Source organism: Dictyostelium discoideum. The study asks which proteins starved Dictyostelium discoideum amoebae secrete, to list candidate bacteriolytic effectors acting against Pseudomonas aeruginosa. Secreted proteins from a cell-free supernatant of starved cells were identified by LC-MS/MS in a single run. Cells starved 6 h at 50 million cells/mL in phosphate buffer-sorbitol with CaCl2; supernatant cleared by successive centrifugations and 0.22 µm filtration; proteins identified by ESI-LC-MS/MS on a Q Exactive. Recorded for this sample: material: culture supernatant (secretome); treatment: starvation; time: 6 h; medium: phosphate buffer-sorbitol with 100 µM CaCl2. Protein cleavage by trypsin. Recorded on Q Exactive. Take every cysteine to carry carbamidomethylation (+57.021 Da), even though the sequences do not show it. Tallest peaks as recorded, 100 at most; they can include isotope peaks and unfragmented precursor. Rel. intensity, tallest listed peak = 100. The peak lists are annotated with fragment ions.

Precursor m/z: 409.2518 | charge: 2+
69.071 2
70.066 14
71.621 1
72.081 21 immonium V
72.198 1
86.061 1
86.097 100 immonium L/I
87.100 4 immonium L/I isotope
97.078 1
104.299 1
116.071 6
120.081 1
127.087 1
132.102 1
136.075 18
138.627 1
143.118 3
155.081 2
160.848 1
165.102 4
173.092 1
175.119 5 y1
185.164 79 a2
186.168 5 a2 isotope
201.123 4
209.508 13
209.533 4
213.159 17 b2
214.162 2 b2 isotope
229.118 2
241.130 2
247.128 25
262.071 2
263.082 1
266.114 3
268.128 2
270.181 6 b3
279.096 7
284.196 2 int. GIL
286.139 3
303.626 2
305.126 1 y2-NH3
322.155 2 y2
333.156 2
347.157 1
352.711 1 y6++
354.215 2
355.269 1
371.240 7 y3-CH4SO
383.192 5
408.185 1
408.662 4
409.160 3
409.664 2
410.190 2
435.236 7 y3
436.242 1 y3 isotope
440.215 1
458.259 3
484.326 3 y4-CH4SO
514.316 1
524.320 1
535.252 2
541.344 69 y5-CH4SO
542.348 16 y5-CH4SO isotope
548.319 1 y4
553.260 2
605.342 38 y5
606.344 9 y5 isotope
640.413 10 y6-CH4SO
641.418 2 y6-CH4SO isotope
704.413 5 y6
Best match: IVGILM[Oxidation]R
Reliability: high
Molecular formula: C36H68N10O9S; Error: -0.1 ppm; Cleavages seen: 6 of 6; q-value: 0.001; Protein: Secreted protein B (29C, Q23911); Location: 177-183; Neutral mass: 816.489 Da; Residues whose order the peaks leave open: none